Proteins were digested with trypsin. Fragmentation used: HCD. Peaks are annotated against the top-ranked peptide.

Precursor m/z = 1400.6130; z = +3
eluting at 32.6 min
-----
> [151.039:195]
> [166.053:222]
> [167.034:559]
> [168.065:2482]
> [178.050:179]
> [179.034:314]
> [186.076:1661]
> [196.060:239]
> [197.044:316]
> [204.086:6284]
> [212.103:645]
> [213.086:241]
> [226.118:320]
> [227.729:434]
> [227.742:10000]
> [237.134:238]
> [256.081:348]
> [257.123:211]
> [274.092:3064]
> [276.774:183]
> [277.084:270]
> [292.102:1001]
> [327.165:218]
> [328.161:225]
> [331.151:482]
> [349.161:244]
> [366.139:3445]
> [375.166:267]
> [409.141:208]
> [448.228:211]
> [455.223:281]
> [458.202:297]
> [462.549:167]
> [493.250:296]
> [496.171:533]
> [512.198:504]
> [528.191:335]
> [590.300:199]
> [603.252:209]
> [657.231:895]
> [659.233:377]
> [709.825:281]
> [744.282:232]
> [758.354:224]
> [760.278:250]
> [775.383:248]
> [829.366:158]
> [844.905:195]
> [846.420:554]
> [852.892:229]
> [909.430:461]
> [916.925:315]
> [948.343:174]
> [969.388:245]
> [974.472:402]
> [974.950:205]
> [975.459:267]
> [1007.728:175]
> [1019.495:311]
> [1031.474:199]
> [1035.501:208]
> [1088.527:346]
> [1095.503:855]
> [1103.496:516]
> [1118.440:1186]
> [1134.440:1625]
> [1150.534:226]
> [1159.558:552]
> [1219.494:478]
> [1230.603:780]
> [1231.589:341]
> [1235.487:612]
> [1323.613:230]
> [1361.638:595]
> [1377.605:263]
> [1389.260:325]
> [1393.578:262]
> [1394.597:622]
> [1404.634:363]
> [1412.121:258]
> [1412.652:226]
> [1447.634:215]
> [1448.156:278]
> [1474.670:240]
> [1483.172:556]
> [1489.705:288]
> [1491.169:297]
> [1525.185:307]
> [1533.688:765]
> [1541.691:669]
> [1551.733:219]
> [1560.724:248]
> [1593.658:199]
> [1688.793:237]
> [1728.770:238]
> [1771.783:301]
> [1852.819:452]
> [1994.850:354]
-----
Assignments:
y1 +M(+15.99): 166.053
y3 +NE: 409.141
y4 +S: 496.171
y5 +Y: 659.233
y6 +T: 760.278
y9 +PNY: 1134.440
y10 +T: 1235.487
y12 +SA: 1393.578
y37²⁺: 1994.850
b2 +NP: 212.103
b3 +H: 349.161
b4 +V: 448.228
b7 +QQA: 775.383
b8 +A: 846.420
b9 +Q: 974.472
b10 +N: 1088.527
b11 +A: 1159.558
b12 +A: 1230.603
b13 +M: 1361.638
b14²⁺ +G: 709.825
b15 +A: 1489.705
b16 +A: 1560.724
b17 +Q: 1688.793
b17²⁺: 844.905
b21²⁺: 1031.474
b22²⁺ +Q: 1095.503
b28²⁺: 1447.634
b29²⁺ +A: 1483.172
b30²⁺ +T: 1533.688
b35²⁺: 1852.819
y2-H2O: 277.084
b3-H2O: 331.151
b7-NH3: 758.354
b18-NH3: 1728.770
b29-NH3²⁺: 1474.670
b30-NH3²⁺: 1525.185
precursor-H2O³⁺: 1394.597
internal NAA: 257.123
internal PQT: 327.165
internal QQA: 328.161
internal PNY: 375.166
internal QPQT: 455.223
internal HVQQ: 493.250
internal PHVQQ: 590.300
Peptide: NPHVQQAAQNAAMGAAQGAMNQPQTQYSATPNYTYSNEM(+15.99) (secure)
Mods: oxidation on M39
Chemical formula: C174H263N53O63S3
Mass error: +0.1 ppm
Share of listed intensity explained: 29%
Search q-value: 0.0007
Observed mass: 4198.817 Da
Order taken from the database: N1-P2, Q5-A7, G18-N21, P23-Y27, P31-Y33, N37-E38